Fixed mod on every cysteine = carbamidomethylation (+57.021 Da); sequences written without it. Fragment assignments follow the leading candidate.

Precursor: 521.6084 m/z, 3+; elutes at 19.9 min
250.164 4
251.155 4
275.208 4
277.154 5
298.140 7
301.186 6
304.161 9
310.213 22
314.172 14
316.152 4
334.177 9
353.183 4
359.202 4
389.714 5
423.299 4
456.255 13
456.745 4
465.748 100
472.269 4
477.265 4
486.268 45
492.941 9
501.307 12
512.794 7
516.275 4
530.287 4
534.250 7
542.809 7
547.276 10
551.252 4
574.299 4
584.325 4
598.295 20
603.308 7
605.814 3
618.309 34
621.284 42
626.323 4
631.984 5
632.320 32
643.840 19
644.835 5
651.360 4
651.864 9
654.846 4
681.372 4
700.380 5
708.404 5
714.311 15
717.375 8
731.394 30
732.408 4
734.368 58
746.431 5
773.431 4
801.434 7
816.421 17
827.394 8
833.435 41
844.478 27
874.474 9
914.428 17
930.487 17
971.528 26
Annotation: 486.268 = y9^2 | 971.528 = y9 | 643.840 = y12^2 | 874.474 = y8 | 542.809 = y10^2 | 277.154 = b2 | 700.380 = y13^2 | 477.265 = y9-H2O^2 | 773.431 = y7
Proposed sequence: YLDSLPTEGNKLGR
Match confidence: fairly confident, 90%
Other candidates: nothing close
PTMs: none | Chemical formula: C68H111N19O23 | Monoisotopic mass: 1561.8100 Da | Precursor error: -4.2 ppm | Explained intensity: 15% | Organism: Myxococcus xanthus | Residues whose order the peaks leave open: D3-S4, E8-R14

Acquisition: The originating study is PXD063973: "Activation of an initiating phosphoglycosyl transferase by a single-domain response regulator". Species of origin: Myxococcus xanthus DK 1622. Sample details: strain: DK1622 background; material: cells. Protease used: trypsin. Acquired on Orbitrap Exploris 480 with HCD.